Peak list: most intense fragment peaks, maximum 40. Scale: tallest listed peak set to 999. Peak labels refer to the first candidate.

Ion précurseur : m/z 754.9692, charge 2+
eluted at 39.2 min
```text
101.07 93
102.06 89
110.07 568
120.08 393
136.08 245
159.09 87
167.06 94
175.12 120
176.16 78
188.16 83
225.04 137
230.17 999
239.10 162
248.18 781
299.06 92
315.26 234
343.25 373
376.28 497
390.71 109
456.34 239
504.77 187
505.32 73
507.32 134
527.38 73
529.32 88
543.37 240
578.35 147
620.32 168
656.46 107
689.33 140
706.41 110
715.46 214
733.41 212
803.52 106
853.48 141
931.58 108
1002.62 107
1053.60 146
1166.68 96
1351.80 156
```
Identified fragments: 101.07 -> imm. Q, 120.08 -> imm. F, 230.17 -> intact tag, 315.26 -> a1, 343.25 -> b1, 376.28 -> y1, 456.34 -> b2, 507.32 -> y2, 543.37 -> b3, 578.35 -> y3, 656.46 -> b4, 706.41 -> y4, 803.52 -> b5, 853.48 -> y5, 931.58 -> b6, 1002.62 -> b7, 1053.60 -> y7, 1166.68 -> y8
Suggested sequence: (tmt)-LISLFQAMK(tmt)
Match confidence: firm
Modified residues: a TMT 6/10/11-plex tag on the N-terminus and a TMT 6/10/11-plex tag on K9
Chemical formula: C65[13C]8H123N13[15N]2O16S
Backbone bonds with an ion: 8 of 8
Observed mass: 1507.924 Da

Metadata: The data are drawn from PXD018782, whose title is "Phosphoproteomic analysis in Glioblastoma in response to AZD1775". In terms of species, the sample is from Homo sapiens. The protease here was trypsin. Fragmentation: HCD.